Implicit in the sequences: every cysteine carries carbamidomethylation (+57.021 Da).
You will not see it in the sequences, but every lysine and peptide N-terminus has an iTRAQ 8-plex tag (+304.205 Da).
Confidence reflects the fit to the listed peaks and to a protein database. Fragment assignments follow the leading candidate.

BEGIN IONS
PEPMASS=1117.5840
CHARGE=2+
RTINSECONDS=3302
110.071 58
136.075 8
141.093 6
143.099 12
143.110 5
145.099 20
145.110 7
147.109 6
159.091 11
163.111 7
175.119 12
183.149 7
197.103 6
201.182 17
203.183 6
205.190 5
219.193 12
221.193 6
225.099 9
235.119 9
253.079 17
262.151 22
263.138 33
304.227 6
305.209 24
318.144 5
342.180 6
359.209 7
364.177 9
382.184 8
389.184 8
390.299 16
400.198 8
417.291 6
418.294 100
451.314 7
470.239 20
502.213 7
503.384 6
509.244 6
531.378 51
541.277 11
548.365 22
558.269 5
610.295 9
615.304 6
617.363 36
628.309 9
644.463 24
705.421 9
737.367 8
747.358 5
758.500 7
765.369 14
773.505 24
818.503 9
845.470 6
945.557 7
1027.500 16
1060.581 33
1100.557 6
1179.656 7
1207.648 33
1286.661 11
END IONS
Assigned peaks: y2 263.138, y3 400.198, y5 558.269, y9 1027.500, b1 418.294, b2 531.378, b3 644.463, b4 773.505, b6 945.557, b7 1060.581, b8 1207.648, y3-H2O 382.184, a1 390.299, a2 503.384, a8 1179.656, SH-CO internal 197.103, SH internal 225.099, HP internal 235.119, FPP internal 342.180, PPFQ internal 470.239, PPFQA internal 541.277, PPFQAS internal 628.309, Imm-H 110.071
Best candidate: IILEGDDFPPFQASHPF, 0.99
Mods: only the fixed ones
Monoisotopic mass: 2233.1362 Da
Precursor error: +7.7 ppm
Intensity explained: 54%
Backbone bonds with an ion: 10 of 16
Protein: Uncharacterized protein (C7M84_005126, A0A423TIK6)
Residues: 35-51
Taxon: Penaeus vannamei
Measured neutral mass: 2233.153 Da
Order not shown by the fragments: G5-D6, P9-Q12, A13-S14, P16-F17

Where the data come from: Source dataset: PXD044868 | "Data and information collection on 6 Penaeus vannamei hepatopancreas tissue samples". Source species: Penaeus vannamei. The sample was digested using trypsin. Instrument: Q Exactive HF.